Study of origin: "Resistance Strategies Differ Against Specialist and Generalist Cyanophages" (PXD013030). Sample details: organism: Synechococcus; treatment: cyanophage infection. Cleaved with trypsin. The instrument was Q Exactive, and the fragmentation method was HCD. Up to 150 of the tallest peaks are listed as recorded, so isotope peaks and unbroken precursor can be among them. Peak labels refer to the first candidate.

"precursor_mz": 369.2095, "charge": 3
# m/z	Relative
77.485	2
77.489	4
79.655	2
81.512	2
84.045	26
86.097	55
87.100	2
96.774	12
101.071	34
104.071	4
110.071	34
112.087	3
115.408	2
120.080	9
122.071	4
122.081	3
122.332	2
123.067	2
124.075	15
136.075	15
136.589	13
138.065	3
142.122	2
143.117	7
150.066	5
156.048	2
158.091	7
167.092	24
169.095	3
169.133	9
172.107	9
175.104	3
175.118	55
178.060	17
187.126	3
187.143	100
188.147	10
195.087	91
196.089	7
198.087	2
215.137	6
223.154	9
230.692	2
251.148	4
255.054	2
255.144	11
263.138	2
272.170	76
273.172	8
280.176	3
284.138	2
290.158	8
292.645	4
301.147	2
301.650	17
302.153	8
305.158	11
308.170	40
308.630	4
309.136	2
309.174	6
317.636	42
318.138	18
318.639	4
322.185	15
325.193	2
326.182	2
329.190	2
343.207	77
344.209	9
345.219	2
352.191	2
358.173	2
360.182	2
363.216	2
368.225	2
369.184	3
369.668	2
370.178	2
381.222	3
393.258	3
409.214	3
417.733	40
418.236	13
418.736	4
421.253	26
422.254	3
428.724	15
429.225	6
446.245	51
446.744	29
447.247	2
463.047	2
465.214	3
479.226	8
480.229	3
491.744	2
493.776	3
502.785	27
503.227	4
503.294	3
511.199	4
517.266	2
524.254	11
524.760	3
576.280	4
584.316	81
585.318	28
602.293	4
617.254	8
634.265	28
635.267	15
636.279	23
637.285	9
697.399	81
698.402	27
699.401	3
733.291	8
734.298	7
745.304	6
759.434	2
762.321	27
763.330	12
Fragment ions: imm L/I 86.097 | imm L/I isotope 87.100 | imm H 110.071 | imm R-NH3 112.087 | imm F 120.080 | imm Y 136.075 | y1-NH3 158.091 | internal-GH-CO 167.092 | y1 175.118 | a2 187.143 | a2 isotope 188.147 | internal-GH 195.087 | internal-GH isotope 196.089 | b2 215.137 | internal-HI-CO 223.154 | internal-HI 251.148 | internal-YV 263.138 | y2-NH3 305.158 | internal-LGH 308.170 | internal-LGH isotope 309.174 | y2 322.185 | a4 381.222 | b4 409.214 | y6(2+) 417.733 | y6(2+) isotope 418.236 | y6(2+) 2nd isotope 418.736 | y3 421.253 | y3 isotope 422.254 | y7(2+) 446.245 | y7(2+) isotope 446.744 | y7(2+) 2nd isotope 447.247 | y8(2+) 502.785 | y4 584.316 | y4 isotope 585.318 | y5 697.399 | y5 isotope 698.402 | y5 2nd isotope 699.401
Match: TLGHIYVFR (0.99)
Modified residues: none | Calculated monoisotopic mass: 1104.6080 Da | Mass error: -1.2 ppm | Share of listed intensity explained: 56% | Order taken from the database: none